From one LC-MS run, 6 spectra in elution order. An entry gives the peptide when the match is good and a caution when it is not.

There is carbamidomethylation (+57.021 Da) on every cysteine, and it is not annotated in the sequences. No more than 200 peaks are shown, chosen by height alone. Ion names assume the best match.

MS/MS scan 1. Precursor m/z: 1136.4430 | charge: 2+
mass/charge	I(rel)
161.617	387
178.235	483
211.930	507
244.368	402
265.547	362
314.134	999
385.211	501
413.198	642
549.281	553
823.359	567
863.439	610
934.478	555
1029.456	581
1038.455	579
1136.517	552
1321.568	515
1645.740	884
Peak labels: {"549.281": "y5+", "863.439": "y8+", "934.478": "y9+", "314.134": "b3-H3PO4+", "413.198": "b4-H3PO4+"}
First choice: ETT[Phospho]VAS[Phospho]DSEEEAGKEESSVK [30%]; or ETTVAS[Phospho]DS[Phospho]EEEAGKEESSVK [25%]; or ETT[Phospho]VASDS[Phospho]EEEAGKEESSVK [20%]; or ET[Phospho]TVAS[Phospho]DSEEEAGKEESSVK [10%]; or anything else [15%]
Precursor neutral mass: 2270.871 Da

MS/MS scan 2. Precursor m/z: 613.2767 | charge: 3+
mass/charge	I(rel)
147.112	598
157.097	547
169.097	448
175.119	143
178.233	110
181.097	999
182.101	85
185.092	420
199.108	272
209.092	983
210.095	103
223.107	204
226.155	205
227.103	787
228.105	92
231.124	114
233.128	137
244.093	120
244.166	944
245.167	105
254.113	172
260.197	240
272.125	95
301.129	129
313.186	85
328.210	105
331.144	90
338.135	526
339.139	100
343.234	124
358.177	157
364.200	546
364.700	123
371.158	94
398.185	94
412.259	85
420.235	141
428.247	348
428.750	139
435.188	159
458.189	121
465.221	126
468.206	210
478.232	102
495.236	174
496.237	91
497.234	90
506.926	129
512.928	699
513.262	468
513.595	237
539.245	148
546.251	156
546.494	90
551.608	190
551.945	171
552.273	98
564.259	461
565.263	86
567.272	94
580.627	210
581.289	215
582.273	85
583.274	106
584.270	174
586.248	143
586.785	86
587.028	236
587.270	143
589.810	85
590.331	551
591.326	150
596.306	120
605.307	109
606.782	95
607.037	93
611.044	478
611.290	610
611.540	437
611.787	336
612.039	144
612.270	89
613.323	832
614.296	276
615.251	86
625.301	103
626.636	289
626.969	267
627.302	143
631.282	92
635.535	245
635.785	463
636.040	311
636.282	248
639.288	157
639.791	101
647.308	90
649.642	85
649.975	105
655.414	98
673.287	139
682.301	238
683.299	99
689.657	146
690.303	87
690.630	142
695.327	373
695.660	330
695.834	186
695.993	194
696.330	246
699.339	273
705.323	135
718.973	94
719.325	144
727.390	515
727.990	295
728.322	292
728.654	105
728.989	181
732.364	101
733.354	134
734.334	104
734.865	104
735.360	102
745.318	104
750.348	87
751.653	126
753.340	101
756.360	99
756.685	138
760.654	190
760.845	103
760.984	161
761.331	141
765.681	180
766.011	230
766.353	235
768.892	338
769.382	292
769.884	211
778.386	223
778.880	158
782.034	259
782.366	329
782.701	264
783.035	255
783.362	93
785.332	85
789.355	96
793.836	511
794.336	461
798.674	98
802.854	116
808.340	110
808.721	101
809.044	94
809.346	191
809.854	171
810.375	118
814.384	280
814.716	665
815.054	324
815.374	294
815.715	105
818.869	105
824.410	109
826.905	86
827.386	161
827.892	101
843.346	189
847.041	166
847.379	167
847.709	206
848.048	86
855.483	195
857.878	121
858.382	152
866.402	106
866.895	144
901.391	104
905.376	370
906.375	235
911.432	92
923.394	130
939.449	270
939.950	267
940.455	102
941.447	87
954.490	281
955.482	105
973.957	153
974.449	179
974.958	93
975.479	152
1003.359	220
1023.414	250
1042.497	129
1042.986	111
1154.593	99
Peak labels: {"147.112": "y1+", "244.166": "y2+", "343.234": "y3+", "655.414": "y6+", "328.210": "y6++", "583.274": "y10++", "827.386": "y15++", "584.270": "y16+++", "185.092": "b2+", "272.125": "b3+", "458.189": "b5+", "586.248": "b6+", "673.287": "b7+", "901.391": "b9+", "226.155": "y2-H2O+", "420.235": "y8-H3PO4++", "954.490": "y9-H3PO4+", "1154.593": "y11-H3PO4+", "682.301": "y12-NH3++", "699.339": "y13-H3PO4++", "734.865": "y14-H3PO4++", "778.386": "y15-H3PO4++", "818.869": "y15-NH3++", "826.905": "y16-H3PO4++", "866.895": "y16-H2O++", "254.113": "b3-H2O+", "157.097": "a2+", "580.627": "prec-H3PO4+++", "245.167": "y2+ iso1", "778.880": "y15-H3PO4++ iso1", "827.892": "y15++ iso1"}
First choice: SPSADQSLDDS[Phospho]PSKVPK [80%]; or SPSADQSLDDSPS[Phospho]KVPK [10%]
Precursor neutral mass: 1836.808 Da

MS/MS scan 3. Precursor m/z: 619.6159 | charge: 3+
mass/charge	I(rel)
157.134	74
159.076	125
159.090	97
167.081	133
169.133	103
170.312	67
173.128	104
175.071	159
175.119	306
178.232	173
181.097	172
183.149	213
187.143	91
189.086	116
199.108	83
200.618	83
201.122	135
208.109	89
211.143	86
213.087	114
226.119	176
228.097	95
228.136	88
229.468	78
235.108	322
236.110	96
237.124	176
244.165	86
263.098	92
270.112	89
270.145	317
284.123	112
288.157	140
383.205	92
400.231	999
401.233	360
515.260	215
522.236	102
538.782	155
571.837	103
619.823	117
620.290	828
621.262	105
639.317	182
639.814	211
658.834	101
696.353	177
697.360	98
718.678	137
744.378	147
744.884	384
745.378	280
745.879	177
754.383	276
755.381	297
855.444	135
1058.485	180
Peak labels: {"175.119": "y1+", "400.231": "y3+", "200.618": "y3++", "515.260": "y4+", "175.071": "b2+", "288.157": "b3+", "383.205": "y3-NH3+", "754.383": "y7-H3PO4+", "855.444": "y8-H3PO4+", "270.145": "b3-H2O+", "401.233": "y3+ iso1"}
First choice: SSLAETLDSTGS[Phospho]LDPQR [85%]; or anything else [15%]
Bond coverage: 5 of 16
Precursor neutral mass: 1855.826 Da
Order not fixed by the main ion series: A4-L13, P15-Q16

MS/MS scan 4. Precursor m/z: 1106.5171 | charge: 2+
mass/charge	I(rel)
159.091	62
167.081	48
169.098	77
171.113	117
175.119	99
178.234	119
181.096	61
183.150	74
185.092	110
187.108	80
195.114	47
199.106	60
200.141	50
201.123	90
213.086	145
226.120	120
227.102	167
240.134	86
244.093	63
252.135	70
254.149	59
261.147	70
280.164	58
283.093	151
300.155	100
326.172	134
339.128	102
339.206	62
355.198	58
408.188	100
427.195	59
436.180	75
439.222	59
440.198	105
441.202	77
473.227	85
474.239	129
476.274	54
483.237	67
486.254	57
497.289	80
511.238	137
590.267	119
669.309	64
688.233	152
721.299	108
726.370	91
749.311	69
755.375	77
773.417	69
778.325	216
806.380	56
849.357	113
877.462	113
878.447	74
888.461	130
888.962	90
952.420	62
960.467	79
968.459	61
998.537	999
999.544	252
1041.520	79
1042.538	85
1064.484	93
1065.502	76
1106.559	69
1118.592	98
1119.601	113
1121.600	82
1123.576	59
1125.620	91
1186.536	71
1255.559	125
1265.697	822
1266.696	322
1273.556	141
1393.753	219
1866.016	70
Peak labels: {"175.119": "y1+", "474.239": "y6+", "773.417": "y9+", "998.537": "y12+", "1265.697": "y15+", "1393.753": "y17+", "888.461": "y21++", "688.233": "b7+", "339.128": "b4-H3PO4+", "436.180": "b5-H3PO4+", "721.299": "b8-H3PO4+", "778.325": "b9-H3PO4+", "849.357": "b10-H3PO4+", "226.120": "GAP internal", "252.135": "PPG internal", "440.198": "PPGMG internal", "888.962": "y21++ iso1", "999.544": "y12+ iso1", "1266.696": "y15+ iso1"}
First choice: [Gln->pyro-Glu]-QSGT[Phospho]PPGMGAPGIPGASIVGGAGGR [80%]; or [Gln->pyro-Glu]-QS[Phospho]GTPPGMGAPGIPGASIVGGAGGR [10%]
Precursor neutral mass: 2211.020 Da

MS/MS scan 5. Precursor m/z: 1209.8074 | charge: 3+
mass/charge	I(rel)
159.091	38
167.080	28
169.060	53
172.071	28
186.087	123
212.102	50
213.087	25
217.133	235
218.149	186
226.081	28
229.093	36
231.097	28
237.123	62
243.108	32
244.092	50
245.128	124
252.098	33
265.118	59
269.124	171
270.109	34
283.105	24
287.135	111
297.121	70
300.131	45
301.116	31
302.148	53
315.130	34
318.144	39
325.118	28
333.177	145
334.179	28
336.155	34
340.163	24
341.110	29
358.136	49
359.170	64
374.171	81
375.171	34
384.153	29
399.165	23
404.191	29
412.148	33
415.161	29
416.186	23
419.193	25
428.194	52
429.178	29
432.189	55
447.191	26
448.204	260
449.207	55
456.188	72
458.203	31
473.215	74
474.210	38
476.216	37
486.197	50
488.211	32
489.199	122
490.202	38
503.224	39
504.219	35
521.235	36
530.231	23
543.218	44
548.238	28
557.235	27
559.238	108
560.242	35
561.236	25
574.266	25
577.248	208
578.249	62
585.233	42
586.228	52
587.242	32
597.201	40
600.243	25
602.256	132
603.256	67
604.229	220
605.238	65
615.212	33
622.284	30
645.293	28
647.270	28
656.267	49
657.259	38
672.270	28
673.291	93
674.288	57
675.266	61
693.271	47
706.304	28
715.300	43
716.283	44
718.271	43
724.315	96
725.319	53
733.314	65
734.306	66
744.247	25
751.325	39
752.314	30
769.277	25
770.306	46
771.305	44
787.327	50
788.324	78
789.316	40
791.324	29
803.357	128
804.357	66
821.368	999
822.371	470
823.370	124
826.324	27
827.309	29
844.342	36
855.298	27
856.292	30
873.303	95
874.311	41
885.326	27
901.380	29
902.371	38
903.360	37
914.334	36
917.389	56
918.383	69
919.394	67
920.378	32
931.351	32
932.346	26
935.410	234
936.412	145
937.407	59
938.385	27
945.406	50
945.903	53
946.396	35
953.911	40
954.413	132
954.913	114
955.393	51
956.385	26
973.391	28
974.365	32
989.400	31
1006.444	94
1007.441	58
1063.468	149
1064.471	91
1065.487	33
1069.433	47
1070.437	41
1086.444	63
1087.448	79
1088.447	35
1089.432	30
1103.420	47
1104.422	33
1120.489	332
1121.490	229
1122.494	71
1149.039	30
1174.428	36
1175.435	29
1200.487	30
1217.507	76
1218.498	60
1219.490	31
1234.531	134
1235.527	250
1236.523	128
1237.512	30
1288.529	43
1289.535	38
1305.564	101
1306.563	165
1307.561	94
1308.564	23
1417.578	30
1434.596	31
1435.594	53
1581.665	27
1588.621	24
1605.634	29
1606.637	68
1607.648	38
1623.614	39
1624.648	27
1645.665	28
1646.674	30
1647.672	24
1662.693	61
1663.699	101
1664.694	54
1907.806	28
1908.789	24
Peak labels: {"218.149": "y2+", "333.177": "y3+", "448.204": "y4+", "577.248": "y5+", "724.315": "y6+", "821.368": "y7+", "935.410": "y8+", "1006.444": "y9+", "1063.468": "y10+", "1120.489": "y11+", "1234.531": "y12+", "1305.564": "y13+", "1662.693": "y17+", "953.911": "y19++", "186.087": "b2+", "287.135": "b3+", "521.235": "b5+", "622.284": "b6+", "751.325": "b7+", "559.238": "y5-H2O+", "706.304": "y6-H2O+", "918.383": "y8-NH3+", "1217.507": "y12-NH3+", "1417.578": "y14-NH3+", "1645.665": "y17-NH3+", "945.406": "y19-NH3++", "169.060": "b2-NH3+", "269.124": "b3-H2O+", "270.109": "b3-NH3+", "432.189": "b4-H2O+", "503.224": "b5-H2O+", "733.314": "b7-H2O+", "734.306": "b7-NH3+", "920.378": "b8-NH3+", "1623.614": "b15-H3PO4+", "172.071": "GN internal", "212.102": "NP internal", "213.087": "TE-H2O internal", "217.133": "PF-CO internal", "226.081": "NE-H2O internal", "229.093": "GGN internal", "231.097": "TE internal", "237.123": "TY-CO internal", "243.108": "ANG internal", "244.092": "NE internal", "245.128": "PF internal", "265.118": "TY internal", "283.105": "GNE-H2O internal", "297.121": "NEA-H2O internal", "300.131": "ANGG internal", "301.116": "GNE internal", "302.148": "PFG internal", "315.130": "NEA internal", "318.144": "TYA-H2O internal", "336.155": "TYA internal", "340.163": "GANP internal", "358.136": "GGNE internal", "359.170": "NPF internal", "374.171": "PFE internal", "473.215": "PFGGN internal", "488.211": "ATEW internal", "489.199": "PFED internal", "602.256": "PFGGNE internal", "604.229": "PFEDD internal", "675.266": "PFEDDA internal", "159.091": "imm W", "334.179": "y3+ iso1", "375.171": "PFE internal iso1", "449.207": "y4+ iso1", "490.202": "PFED internal iso1", "560.242": "y5-H2O+ iso1", "578.249": "y5+ iso1", "603.256": "PFGGNE internal iso1", "605.238": "PFEDD internal iso1", "725.319": "y6+ iso1", "822.371": "y7+ iso1", "823.370": "y7+ iso2", "919.394": "y8-NH3+ iso1", "936.412": "y8+ iso1", "945.903": "y19-NH3++ iso1", "1007.441": "y9+ iso1", "1064.471": "y10+ iso1", "1121.490": "y11+ iso1", "1122.494": "y11+ iso2", "1646.674": "y17-NH3+ iso1", "1647.672": "y17-NH3+ iso2", "1663.699": "y17+ iso1", "1664.694": "y17+ iso2"}
First choice: GQTYATEWS[Phospho]DDESGNPFGGNEANGGANPFEDDAK [55%]; or GQTYATEWSDDES[Phospho]GNPFGGNEANGGANPFEDDAK [40%]
Precursor neutral mass: 3626.400 Da

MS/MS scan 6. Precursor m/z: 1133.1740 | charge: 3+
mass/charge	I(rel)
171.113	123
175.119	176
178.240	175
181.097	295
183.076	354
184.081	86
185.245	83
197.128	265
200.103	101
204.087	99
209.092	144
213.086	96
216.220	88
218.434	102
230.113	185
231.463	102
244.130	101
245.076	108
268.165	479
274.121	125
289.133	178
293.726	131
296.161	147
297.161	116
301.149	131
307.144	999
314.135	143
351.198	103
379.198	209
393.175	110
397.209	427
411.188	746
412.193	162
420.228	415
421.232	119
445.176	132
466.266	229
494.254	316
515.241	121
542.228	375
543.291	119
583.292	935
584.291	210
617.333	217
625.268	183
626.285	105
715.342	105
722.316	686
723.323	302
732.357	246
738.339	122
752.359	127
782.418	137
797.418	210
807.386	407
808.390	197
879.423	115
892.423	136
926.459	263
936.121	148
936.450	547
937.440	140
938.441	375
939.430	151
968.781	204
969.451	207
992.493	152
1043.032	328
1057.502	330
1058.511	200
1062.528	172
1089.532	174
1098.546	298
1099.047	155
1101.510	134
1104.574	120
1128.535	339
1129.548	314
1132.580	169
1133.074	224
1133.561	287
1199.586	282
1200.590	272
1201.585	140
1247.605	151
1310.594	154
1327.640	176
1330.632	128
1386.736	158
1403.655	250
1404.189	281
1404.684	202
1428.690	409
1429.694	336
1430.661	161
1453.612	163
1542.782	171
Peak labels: {"307.144": "y2+", "420.228": "y3+", "583.292": "y4+", "797.418": "y6+", "926.459": "y7+", "1057.502": "y8+", "1128.535": "y9+", "1199.586": "y10+", "1327.640": "y11+", "1428.690": "y12+", "1403.655": "y24++", "289.133": "y2-H2O+", "1310.594": "y11-NH3+", "183.076": "b2-H3PO4+", "296.161": "b3-H3PO4+", "397.209": "b4-H3PO4+", "494.254": "b5-H3PO4+", "807.386": "b8-H3PO4+", "938.441": "b9-H3PO4+", "274.121": "AAM internal", "301.149": "TQA internal", "314.135": "PTD internal", "411.188": "PPTD internal", "445.176": "PTDM internal", "542.228": "PPTDM internal", "184.081": "b2-H3PO4+ iso1", "412.193": "PPTD internal iso1", "421.232": "y3+ iso1", "584.291": "y4+ iso1", "808.390": "b8-H3PO4+ iso1", "1058.511": "y8+ iso1", "1200.590": "y10+ iso1", "1201.585": "y10+ iso2", "1429.694": "y12+ iso1"}
First choice: [Acetyl]-S[Phospho]ALTPPTDMPT[Phospho]PTTDKITQAAMETIYLCK [55%]; or [Acetyl]-S[Phospho]ALTPPTDMPTPT[Phospho]TDKITQAAMETIYLCK [15%]; or [Acetyl]-SALT[Phospho]PPTDMPT[Phospho]PTTDKITQAAMETIYLCK [10%]; or [Acetyl]-S[Phospho]ALTPPTDMPTPTT[Phospho]DKITQAAMETIYLCK [10%]
Precursor neutral mass: 3396.500 Da

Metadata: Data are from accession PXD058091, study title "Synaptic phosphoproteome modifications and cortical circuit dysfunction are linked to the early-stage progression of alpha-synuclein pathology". The sample was sourced from Mus musculus. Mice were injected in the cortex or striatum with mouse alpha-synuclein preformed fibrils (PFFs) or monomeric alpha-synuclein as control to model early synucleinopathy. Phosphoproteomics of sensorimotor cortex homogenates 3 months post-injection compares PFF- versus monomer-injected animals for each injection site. Recorded for this sample: strain: C57; material: sensorimotor cortex homogenate; treatment: alpha-synuclein preformed fibrils; time: 3 months post-injection; extract: phosphopeptide enrichment (PolyMAC). The peptides result from digestion with trypsin. The instrument was Orbitrap Fusion Lumos, and the fragmentation method was HCD.